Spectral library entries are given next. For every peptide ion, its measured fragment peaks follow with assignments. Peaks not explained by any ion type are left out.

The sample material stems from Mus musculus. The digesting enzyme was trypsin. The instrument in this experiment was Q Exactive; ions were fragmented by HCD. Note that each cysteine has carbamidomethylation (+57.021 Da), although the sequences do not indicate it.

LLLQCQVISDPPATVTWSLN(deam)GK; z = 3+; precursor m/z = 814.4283
129.102=100 y1-18
130.086=24 y1-17
147.113=49 y1
187.108=81 y2-17
199.180=50 a2
204.135=30 y2
227.176=30 b2
319.164=20 y3
519.270=18 y5
636.336=26 y12(2+)
705.352=17 y6
806.407=21 y7
855.474=26 b7
1006.524=20 y9
1174.607=49 y11
1271.645=21 y12
How sure: firm, 99%

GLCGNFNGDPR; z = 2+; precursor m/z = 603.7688
120.081=14 imm F
133.043=20 imm C(cam)
143.118=15 a2
158.092=4 y1-17
171.113=4 b2
175.119=22 y1
185.091=4 internal-DP-28
213.087=13 internal-DP
218.059=3 internal-CG
254.160=3 y2-18
255.145=6 y2-17
272.172=100 y2
331.143=2 b3
332.101=5 internal-CGN
558.262=3 y5
705.330=3 y6
819.378=2 y7
876.395=6 y8
1036.432=2 y9
How sure: firm, 99%

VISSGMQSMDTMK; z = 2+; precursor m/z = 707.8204
129.102=44 y1-18
130.086=18 y1-17
147.113=30 y1
185.165=100 a2
213.160=44 b2
278.153=9 y2
379.201=13 y3
494.228=9 y4
625.269=9 y5
712.302=21 y6
823.337=11 y7-17
840.355=6 y7
1028.423=10 y9
1115.455=5 y10
1202.484=29 y11
How sure: firm, 99%